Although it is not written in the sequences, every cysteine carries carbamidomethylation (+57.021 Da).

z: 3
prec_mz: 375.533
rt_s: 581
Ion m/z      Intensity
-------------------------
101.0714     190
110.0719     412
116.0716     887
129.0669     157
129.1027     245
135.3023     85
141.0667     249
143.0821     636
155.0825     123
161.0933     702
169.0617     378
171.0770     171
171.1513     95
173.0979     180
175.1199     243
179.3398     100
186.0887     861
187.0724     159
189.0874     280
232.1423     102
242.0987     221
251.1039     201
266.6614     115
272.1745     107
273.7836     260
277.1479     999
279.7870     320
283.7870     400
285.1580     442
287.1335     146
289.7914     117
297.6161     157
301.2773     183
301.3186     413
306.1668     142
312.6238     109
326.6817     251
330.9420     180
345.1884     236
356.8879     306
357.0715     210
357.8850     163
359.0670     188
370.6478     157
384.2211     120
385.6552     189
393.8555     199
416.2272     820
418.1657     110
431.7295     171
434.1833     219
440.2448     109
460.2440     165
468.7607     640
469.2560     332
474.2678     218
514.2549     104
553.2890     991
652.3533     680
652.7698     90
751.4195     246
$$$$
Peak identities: 175.1199 [y1], 272.1745 [y2], 416.2272 [y4], 553.2890 [y5], 277.1479 [y5(2+)], 652.3533 [y6], 326.6817 [y6(2+)], 751.4195 [y7], 440.2448 [y8(2+)], 468.7607 [y9(2+)], 189.0874 [b2], 431.7295 [y8-17(2+)], 460.2440 [y9-17(2+)], 171.0770 [b2-18], 161.0933 [a2], 285.1580 [int GQV], 101.0714 [imm Q], 110.0719 [imm H]
ID: STGQVVHGSPR (confidence 0.99)
Modified residues: none; Monoisotopic mass: 1123.5734 Da; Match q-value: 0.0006; From protein: Cartilage intermediate layer protein 1 (CILP, O75339); Location: 104-114; Protein's organism: Homo sapiens; Neutral mass: 1123.577 Da

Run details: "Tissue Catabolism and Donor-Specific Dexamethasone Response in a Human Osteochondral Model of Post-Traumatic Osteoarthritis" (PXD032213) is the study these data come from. The material is from Homo sapiens. Experimental condition: material: explant culture medium; clinical group: normal (Collins grade 0-1); treatment: mechanical injury + TNF-alpha/IL-6/sIL-6R; dose: 60% strain impact; 25 ng/mL TNF-alpha + 50 ng/mL IL-6 + 250 ng/mL sIL-6R; time: pooled medium days 3-21; medium: low-glucose phenol red-free DMEM. Proteins were cut into peptides with trypsin. Fragmentation was carried out by HCD, with Q Exactive HF-X as the instrument.